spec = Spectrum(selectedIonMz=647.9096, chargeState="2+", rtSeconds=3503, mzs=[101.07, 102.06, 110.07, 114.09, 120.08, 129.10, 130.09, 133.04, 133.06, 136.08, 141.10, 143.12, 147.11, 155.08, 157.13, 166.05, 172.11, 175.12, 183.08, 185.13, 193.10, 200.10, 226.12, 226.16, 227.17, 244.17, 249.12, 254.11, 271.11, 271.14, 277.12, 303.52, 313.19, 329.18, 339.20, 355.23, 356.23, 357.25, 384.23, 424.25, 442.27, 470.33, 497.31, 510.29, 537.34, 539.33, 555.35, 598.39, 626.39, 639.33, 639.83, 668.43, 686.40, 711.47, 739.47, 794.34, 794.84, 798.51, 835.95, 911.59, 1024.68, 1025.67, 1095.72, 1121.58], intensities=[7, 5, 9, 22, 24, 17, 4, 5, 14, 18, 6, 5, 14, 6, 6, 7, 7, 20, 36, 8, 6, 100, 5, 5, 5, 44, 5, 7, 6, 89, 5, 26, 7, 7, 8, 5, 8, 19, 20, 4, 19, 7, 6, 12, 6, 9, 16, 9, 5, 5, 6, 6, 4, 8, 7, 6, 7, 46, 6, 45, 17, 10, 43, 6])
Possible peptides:
1) AQALLSIQIIPK (firm)
Mods: none
Calculated monoisotopic mass: 1293.8020 Da
Cleavages seen: 10 of 11
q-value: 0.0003
Residues whose order the peaks leave open: A1-Q2
Peak identities: immonium Q at 101.07; y1-H2O at 129.10; y1-NH3 at 130.09; y1 at 147.11; AL-CO internal at 157.13; a2 at 172.11; b2-NH3 at 183.08; AL internal at 185.13; b2 at 200.10; y2-H2O at 226.16; LL internal at 227.17; y2 at 244.17; b3-NH3 at 254.11; b3 at 271.14; QAL internal at 313.19; SIQ internal at 329.18; IQI internal at 355.23; a4 at 356.23; y3 at 357.25; b4 at 384.23; LSIQ internal at 442.27; y4 at 470.33; b5 at 497.31; y5 at 598.39; y6 at 711.47; y7 at 798.51; y8 at 911.59; y9 at 1024.68; y10 at 1095.72

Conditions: This one is from Cohnella sp. Recorded for this sample: strain: 56 VKM B-36720; genome: JAZDQE000000000; material: culture supernatant (secretome); extract: in-gel tryptic digest. The proteins had been digested by trypsin. MS instrument: Q Exactive HF | fragmentation: HCD.